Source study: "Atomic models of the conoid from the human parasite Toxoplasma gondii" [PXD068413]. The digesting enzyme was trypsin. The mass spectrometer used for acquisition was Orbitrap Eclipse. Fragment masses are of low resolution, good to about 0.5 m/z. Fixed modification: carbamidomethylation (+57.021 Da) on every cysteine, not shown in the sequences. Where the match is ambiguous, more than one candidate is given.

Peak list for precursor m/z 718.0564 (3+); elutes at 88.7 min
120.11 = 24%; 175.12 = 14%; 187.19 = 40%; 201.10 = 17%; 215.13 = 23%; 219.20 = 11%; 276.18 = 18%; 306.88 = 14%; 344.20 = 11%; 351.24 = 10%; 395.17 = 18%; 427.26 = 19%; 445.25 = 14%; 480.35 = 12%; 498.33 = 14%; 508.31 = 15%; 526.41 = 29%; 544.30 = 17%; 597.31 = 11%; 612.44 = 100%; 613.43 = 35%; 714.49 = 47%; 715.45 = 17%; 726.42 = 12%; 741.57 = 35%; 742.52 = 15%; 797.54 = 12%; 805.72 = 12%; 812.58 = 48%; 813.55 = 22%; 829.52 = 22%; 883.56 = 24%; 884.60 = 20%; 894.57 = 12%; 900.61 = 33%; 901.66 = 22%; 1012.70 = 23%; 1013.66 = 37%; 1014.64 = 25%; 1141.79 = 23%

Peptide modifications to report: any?
Nope.

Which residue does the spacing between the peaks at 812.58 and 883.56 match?
A difference of 70.98 is observed; it matches alanine (A), residue mass 71.04.

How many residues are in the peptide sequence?
Peptide length = 20 residues.

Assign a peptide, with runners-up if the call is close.
TLETVPLASVEEAAEPVLQR (confidence 99%)

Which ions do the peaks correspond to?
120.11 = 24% ?; 175.12 = 14% y1; 187.19 = 40% a2; 201.10 = 17% ?; 215.13 = 23% b2; 219.20 = 11% ?; 276.18 = 18% ?; 306.88 = 14% y5 2+; 344.20 = 11% b3; 351.24 = 10% ?; 395.17 = 18% ?; 427.26 = 19% b4-H2O; 445.25 = 14% b4; 480.35 = 12% ?; 498.33 = 14% ?; 508.31 = 15% ?; 526.41 = 29% b5-H2O; 544.30 = 17% b5; 597.31 = 11% ?; 612.44 = 100% y5; 613.43 = 35% y5 M+1; 714.49 = 47% ?; 715.45 = 17% ?; 726.42 = 12% a7; 741.57 = 35% y6; 742.52 = 15% y6 M+1; 797.54 = 12% a8; 805.72 = 12% ?; 812.58 = 48% y7; 813.55 = 22% y7 M+1; 829.52 = 22% ?; 883.56 = 24% y8; 884.60 = 20% ?; 894.57 = 12% b9-H2O; 900.61 = 33% ?; 901.66 = 22% ?; 1012.70 = 23% y9; 1013.66 = 37% ?; 1014.64 = 25% ?; 1141.79 = 23% y10